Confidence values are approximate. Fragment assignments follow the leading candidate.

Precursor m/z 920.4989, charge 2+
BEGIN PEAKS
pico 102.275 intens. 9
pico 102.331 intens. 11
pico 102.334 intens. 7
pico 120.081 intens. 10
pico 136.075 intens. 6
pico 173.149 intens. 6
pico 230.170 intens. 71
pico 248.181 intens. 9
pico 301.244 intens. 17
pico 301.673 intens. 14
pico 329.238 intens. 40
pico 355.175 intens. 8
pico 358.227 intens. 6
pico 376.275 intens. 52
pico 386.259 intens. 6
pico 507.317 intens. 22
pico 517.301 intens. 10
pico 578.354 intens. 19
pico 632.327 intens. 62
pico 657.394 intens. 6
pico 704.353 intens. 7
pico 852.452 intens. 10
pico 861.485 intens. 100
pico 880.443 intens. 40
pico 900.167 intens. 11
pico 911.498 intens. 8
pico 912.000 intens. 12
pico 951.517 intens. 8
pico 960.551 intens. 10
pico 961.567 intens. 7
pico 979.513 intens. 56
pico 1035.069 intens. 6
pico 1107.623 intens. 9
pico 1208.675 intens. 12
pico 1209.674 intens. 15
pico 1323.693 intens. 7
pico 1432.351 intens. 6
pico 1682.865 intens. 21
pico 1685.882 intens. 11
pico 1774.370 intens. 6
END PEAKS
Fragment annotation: y1 376.28, y2 507.32, y3 578.35, y5 861.49, y6 960.55, y7 1107.62, y8 1208.68, y9 1323.69, b1 329.24, b2 386.26, b3 517.30, b4 632.33, b6 880.44, b7 979.51, a1 301.24, a6 852.45, a7 951.52, precursor-H2O^2+ 911.50, int PWA 355.18, imm F 120.08, intact tag 230.17, precursor-H2O^2+ isotope 912.00, y8 isotope 1209.67
Top candidate: [TMT6plex]-VGMDTFVPWAMK[TMT6plex]
Assignment confidence: near certain, 99%
Modified residues: a TMT 6/10/11-plex tag on the N-terminus and a TMT 6/10/11-plex tag on K12 | Molecular formula: C80[13C]8H136N16[15N]2O20S2 | Precursor error: +0.2 ppm | Matched intensity: 80% | Protein: Amino acid ABC transporter substrate-binding protein (DQK91_17565, A0A6P1ZCS0) | Location: 50-61 | Species: Oceanidesulfovibrio marinus | Measured neutral mass: 1838.983 Da | Stretches of unproven order: P8-W9

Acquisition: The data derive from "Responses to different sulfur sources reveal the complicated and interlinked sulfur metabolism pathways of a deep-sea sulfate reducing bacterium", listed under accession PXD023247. Biological source: Oceanidesulfovibrio marinus. Recorded for this sample: run type: fraction series; strain: CS1; material: cells. Cleavage enzyme: trypsin. MS2 spectra: HCD, acquired on Q Exactive Plus.